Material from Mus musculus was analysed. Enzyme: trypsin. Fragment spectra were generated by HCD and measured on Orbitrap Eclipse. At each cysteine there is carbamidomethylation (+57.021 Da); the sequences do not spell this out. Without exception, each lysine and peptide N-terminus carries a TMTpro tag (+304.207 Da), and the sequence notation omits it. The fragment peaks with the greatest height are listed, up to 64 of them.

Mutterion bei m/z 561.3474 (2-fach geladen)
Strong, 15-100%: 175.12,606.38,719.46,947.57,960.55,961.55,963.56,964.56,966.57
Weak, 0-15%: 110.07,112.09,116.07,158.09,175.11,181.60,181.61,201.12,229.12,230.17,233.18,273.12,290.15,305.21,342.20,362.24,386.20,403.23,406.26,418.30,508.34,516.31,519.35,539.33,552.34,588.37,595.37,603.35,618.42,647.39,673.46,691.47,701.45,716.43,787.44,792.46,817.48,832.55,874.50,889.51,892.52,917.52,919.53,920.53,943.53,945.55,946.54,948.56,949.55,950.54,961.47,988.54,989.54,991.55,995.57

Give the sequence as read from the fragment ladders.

With a charge of 2+, the precursor at m/z 561.3474 amounts to 1120.680 Da as a neutral molecule.

The y ladder begins at 19.018 (water plus a proton) and is read from the C-terminus:
y1 175.12: +156.10 = R
y2 290.15: +115.03 = D
y3 403.23: +113.08 = L/I
y4 516.31: +113.08 = L/I
y5 603.35: +87.04 = S
y6 716.43: +113.08 = L/I
Gap from the last y ion to MH+: 405.26 = T with the terminal +304.21

b ions: N-terminus first, starting mass one proton (1.007):
b1 406.26: +405.25 = T with the terminal +304.21
b2 519.35: +113.09 = L/I
b3 606.38: +87.03 = S
b4 719.46: +113.08 = L/I
b5 832.55: +113.09 = L/I
b6 947.57: +115.02 = D
From the end of the b ladder to the whole peptide (MH+, less water): 156.11 = R

Assigned peptide TLSILDR, theoretical mass 1120.678 Da. Caveat: nothing in these steps tells L from I.

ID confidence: almost certain, 99%
Ions assigned: 175.12 is y1; 606.38 is b3; 719.46 is b4; 947.57 is b6; 406.26 is b1; 273.12 is y2-NH3; 588.37 is b3-H2O; 701.45 is b4-H2O; 716.43 is y6; 386.20 is y3-NH3; 552.34 is precursor-H2O²⁺; 519.35 is b2; 832.55 is b5; 403.23 is y3; 158.09 is y1-NH3; 603.35 is y5; 691.47 is a4; 305.21 is cleaved tag; 290.15 is y2; 516.31 is y4; 112.09 is Imm-R-NH3; 342.20 is int ILD